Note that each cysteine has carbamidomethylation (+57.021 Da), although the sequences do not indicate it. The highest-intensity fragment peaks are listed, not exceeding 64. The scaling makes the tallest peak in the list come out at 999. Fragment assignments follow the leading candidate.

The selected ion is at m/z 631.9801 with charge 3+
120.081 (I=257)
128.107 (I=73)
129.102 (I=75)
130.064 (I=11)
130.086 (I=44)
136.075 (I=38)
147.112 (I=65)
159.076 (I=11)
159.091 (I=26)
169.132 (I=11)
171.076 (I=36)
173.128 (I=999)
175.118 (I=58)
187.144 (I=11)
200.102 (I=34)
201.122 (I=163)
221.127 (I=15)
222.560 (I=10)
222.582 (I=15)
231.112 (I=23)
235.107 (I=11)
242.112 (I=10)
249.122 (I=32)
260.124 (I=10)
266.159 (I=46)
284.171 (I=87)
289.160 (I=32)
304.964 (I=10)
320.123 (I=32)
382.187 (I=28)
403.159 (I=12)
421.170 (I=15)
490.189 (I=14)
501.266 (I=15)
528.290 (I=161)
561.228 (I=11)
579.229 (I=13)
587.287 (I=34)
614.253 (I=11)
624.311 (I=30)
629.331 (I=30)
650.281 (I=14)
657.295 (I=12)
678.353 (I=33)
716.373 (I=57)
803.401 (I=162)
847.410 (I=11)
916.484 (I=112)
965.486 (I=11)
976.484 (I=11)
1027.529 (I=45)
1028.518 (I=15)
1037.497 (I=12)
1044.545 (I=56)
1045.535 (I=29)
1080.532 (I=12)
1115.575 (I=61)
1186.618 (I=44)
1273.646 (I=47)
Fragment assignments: 147.112 y1, 284.171 y2, 528.290 y4, 629.331 y5, 716.373 y6, 803.401 y7, 916.484 y8, 1044.545 y9, 1115.575 y10, 1186.618 y11, 1273.646 y12, 847.410 y16++, 201.122 b2, 129.102 y1-H2O, 130.086 y1-NH3, 266.159 y2-H2O, 173.128 a2, 159.076 int SA, 200.102 int AQ, 221.127 int FT-CO, 231.112 int FT-H2O, 242.112 int TSA-H2O, 249.122 int FT, 260.124 int TSA, 320.123 int GDF, 382.187 int PFH, 421.170 int GDFT, 120.081 immonium F
ID: SIGDFTSAAQLSSTPFHK - 99%
Mods: none | Error: -4.4 ppm | Matched intensity: 80% | Observed mass: 1892.918 Da | Residues whose order the peaks leave open: S1-I2, G3-T6, P15-F16

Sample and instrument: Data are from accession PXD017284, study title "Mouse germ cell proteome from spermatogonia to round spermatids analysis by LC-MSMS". This one is from Mus musculus. Conditions of this sample: material: male germ cells; fraction: fraction 4. The enzyme used for digestion was trypsin. Fragmentation was carried out by HCD, with Q Exactive HF as the instrument.